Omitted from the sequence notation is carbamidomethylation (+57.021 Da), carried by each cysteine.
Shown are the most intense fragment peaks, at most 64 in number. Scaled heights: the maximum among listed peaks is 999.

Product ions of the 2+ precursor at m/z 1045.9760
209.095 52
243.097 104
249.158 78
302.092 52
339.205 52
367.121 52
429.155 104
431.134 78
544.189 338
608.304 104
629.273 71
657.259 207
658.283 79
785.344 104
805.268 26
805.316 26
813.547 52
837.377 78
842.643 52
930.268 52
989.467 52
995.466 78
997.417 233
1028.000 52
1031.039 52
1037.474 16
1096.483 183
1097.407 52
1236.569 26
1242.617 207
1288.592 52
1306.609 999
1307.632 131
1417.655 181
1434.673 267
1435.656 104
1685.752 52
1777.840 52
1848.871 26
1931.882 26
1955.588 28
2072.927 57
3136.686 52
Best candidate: [Acetyl]-AEADDIQPIVCDNGTGM[Oxidation]VK - 99%
Theoretical neutral mass: 2089.9296 Da
Precursor error: +3.7 ppm
Share of listed intensity explained: 69%
Bond coverage: 11 of 18
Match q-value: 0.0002
Precursor neutral mass: 2089.937 Da
Marked peaks: b2+ at 243.10, internal-IQP at 339.21, b4+ at 429.16, b5+ at 544.19, y6+ at 608.30, b7+ at 785.34, y8+ at 837.38, y18++ at 989.47, b9+ at 995.47, y9+ at 997.42, prec-NH3++ at 1037.47, y10+ at 1096.48, b11-H2O+ at 1236.57, y12-CH4SO+ at 1242.62, y12-H2O+ at 1288.59, y12+ at 1306.61, y13-NH3+ at 1417.66, y13+ at 1434.67, y16+ at 1777.84, y17+ at 1848.87

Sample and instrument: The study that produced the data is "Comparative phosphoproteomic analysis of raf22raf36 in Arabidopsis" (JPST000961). Derived from Arabidopsis thaliana. The proteins underwent trypsin digestion. Spectra were acquired on TripleTOF 5600.